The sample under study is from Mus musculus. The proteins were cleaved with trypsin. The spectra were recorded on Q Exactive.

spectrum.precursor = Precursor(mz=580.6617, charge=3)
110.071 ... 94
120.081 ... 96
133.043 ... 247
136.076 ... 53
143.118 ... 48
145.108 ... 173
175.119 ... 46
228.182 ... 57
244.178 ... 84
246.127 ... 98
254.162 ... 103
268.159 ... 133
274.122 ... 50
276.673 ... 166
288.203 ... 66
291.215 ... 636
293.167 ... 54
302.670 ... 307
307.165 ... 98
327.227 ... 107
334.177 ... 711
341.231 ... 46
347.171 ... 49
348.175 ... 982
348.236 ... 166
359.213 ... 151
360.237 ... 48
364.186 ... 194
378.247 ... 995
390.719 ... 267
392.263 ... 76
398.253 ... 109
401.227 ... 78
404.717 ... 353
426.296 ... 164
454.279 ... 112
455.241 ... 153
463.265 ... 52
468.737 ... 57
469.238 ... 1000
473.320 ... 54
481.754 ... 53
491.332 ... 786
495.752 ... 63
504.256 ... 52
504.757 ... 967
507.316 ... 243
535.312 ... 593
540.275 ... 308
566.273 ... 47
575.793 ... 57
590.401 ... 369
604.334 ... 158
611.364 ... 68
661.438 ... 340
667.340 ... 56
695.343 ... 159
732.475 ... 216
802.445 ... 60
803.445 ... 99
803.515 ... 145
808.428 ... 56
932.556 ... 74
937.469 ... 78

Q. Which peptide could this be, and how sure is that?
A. [+144.1021]-PVGHC[+57.0215]LEAAAVLSK[+144.1021], 99%

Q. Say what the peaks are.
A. 110.071 = immonium H | 133.043 = immonium C(cam) | 145.108 = cleaved tag | 246.127 = int. C[+57.0215]L-CO | 268.159 = b4^2 | 274.122 = int. C[+57.0215]L | 291.215 = y1 | 341.231 = b2 | 348.175 = b5^2 | 360.237 = y2-H2O | 378.247 = y2 | 398.253 = b3 | 404.717 = b6^2 | 469.238 = b7^2 | 473.320 = y3-H2O | 491.332 = y3 | 495.752 = b8-H2O^2 | 504.757 = b8^2 | 507.316 = a4 | 535.312 = b4 | 540.275 = b9^2 | 575.793 = b10^2 | 590.401 = y4 | 661.438 = y5 | 695.343 = b5 | 732.475 = y6 | 803.515 = y7 | 808.428 = b6 | 932.556 = y8 | 937.469 = b7

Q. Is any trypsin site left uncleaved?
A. None were missed.

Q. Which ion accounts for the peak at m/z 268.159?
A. For m/z 268.159, the assignment is b4^2: the first 4 residues (PVGH), charge 2+.